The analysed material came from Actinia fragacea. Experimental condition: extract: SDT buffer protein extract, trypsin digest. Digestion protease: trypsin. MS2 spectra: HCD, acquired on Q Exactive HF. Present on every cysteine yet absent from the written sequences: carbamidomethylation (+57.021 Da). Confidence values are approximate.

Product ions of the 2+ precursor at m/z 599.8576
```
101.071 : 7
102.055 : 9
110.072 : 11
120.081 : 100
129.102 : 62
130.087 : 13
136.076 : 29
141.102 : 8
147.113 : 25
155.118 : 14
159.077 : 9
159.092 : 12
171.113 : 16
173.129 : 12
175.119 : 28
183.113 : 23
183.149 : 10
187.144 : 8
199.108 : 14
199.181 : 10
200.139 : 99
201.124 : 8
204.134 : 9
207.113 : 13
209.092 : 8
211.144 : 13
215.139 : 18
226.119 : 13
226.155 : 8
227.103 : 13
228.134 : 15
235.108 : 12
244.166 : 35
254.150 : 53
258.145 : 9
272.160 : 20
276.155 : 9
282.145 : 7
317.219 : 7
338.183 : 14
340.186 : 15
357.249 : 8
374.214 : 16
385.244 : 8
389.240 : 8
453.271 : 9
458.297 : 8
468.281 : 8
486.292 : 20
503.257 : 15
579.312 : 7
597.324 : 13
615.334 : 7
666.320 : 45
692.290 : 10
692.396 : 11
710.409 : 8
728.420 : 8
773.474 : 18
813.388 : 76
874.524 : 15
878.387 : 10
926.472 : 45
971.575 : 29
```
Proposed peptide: NLPTTTITLPK
Confidence: confident, 99%
Close rivals: n/a
Modifications: none | Chemical formula: C54H95N13O17 | Calculated mass: 1197.6969 Da | Mass error: +3.1 ppm | Share of listed intensity explained: 30% | Bonds covered: 7 of 10 | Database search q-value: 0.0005 | Precursor neutral mass: 1197.701 Da | Residues whose order the peaks leave open: N1-L2, T5-I7
Labelled peaks: 129.102 [y1-18]; 130.087 [y1-17]; 147.113 [y1]; 200.139 [a2]; 226.155 [y2-18]; 228.134 [b2]; 244.166 [y2]; 357.249 [y3]; 458.297 [y4]; 486.292 [y9^2+]; 615.334 [internal PTTTIT]; 773.474 [y7]; 874.524 [y8]; 971.575 [y9]